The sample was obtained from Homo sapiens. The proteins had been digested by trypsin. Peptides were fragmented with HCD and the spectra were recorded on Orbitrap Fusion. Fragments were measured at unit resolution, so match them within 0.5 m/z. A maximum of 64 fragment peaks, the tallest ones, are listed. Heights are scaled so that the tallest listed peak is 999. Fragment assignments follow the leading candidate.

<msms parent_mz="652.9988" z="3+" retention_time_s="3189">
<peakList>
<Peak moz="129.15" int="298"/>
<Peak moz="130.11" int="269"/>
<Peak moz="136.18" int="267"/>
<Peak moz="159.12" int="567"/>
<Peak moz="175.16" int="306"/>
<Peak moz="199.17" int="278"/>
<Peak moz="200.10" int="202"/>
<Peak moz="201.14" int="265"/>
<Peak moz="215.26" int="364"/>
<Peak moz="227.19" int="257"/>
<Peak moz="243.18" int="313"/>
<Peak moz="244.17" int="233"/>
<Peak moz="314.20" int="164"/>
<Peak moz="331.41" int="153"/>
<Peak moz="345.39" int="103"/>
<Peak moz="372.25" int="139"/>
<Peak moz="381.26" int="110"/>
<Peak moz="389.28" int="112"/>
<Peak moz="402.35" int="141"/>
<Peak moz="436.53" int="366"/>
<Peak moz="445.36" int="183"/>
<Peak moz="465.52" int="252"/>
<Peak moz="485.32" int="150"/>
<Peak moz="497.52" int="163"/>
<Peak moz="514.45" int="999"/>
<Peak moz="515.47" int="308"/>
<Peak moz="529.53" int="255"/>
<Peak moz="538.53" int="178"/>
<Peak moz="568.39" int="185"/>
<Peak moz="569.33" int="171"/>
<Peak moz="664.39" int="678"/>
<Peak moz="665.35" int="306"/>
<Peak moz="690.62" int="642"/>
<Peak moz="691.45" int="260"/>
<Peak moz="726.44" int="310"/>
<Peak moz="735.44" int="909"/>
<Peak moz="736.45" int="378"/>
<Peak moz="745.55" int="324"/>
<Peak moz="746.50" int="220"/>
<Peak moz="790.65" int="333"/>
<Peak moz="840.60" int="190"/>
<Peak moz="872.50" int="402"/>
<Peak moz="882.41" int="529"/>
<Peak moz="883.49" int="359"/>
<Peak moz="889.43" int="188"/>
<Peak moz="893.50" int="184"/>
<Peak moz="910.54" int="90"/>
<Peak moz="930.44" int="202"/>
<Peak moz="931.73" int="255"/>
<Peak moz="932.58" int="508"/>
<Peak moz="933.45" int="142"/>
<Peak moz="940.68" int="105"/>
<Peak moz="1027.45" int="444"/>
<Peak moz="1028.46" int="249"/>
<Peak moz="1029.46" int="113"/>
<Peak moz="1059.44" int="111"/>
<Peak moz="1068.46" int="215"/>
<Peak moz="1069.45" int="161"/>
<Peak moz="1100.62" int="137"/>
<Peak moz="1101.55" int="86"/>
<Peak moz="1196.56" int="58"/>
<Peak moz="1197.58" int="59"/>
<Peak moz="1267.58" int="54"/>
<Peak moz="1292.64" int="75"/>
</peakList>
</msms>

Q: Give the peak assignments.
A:
- imm. W, 159.12
- y(1), 175.16
- y(3)-NH3, 372.25
- b(7)^2+, 381.26
- y(3), 389.28
- b(8)^2+, 445.36
- b(9)^2+, 538.53
- y(6), 664.39
- y(6) isotope, 665.35
- y(7), 735.44
- y(7) isotope, 736.45
- y(8), 882.41
- y(8) isotope, 883.49
- b(8), 889.43
- y(9), 1068.46
- y(9) isotope, 1069.45
- y(10), 1196.56
- y(11), 1267.58

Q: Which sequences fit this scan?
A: QHSLHSAQWFAGAFTLR
Posterior probability: 99%

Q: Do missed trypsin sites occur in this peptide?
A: Zero missed sites.

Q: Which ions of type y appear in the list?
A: y1, y3, y6, y7, y8, y9, y10 and y11.

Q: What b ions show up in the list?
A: b7, b8 and b9.